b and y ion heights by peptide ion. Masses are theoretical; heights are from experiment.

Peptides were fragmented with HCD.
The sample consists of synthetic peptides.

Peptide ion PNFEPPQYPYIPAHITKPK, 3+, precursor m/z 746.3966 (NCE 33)
147.113 41 y1
212.103 85 b2
244.166 47 y2
359.171 43 b3
362.229 15 y6(2+)
372.261 12 y3
446.274 44 y8(2+)
473.308 15 y4
488.214 64 b4
585.267 26 b5
586.392 12 y5
714.406 8 y12(2+)
723.451 33 y6
810.378 46 b7
826.962 11 y14(2+)
875.488 69 y15(2+)
891.541 100 y8
973.441 45 b8
997.512 41 b17(2+)
1004.625 13 y9
1167.688 10 y10
1264.741 62 y11
1346.642 30 b11
1427.805 12 y12

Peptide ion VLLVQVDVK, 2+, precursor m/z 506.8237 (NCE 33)
147.113 51 y1
213.160 92 b2
246.181 50 y2
326.244 13 b3
361.208 18 y3
460.277 18 y4
588.335 31 y5
687.404 53 y6
800.488 100 y7
913.572 18 y8

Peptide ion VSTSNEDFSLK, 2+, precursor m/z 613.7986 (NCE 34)
147.113 100 y1
187.108 18 b2
260.197 10 y2
347.229 19 y3
494.297 13 y4
609.324 26 y5
738.367 16 y6
852.410 19 y7
939.442 32 y8
1040.490 28 y9
1127.521 26 y10

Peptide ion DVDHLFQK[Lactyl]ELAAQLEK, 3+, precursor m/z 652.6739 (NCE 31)
147.113 38 y1
276.155 23 y2
294.671 1 y5(2+)
364.174 4 b6(2+)
386.732 3 y7(2+)
389.239 41 y3
428.203 2 b7(2+)
467.188 31 b4
517.298 24 y4
528.261 38 b8(2+)
551.311 9 y9(2+)
580.273 56 b5
588.335 72 y5
592.783 13 b9(2+)
649.325 2 b10(2+)
659.372 100 y6
727.341 59 b6
772.456 69 y7
840.933 3 b14(2+)
855.400 44 b7
871.460 5 y14(2+)
901.499 35 y8
905.455 1 b15(2+)
1055.516 5 b8
1101.615 2 y9
1184.558 2 b9

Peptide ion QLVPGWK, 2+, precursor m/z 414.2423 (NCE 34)
147.113 72 y1
242.150 25 b2
333.192 24 y2
341.218 26 b3
390.214 23 y3
487.266 100 y4
586.335 15 y5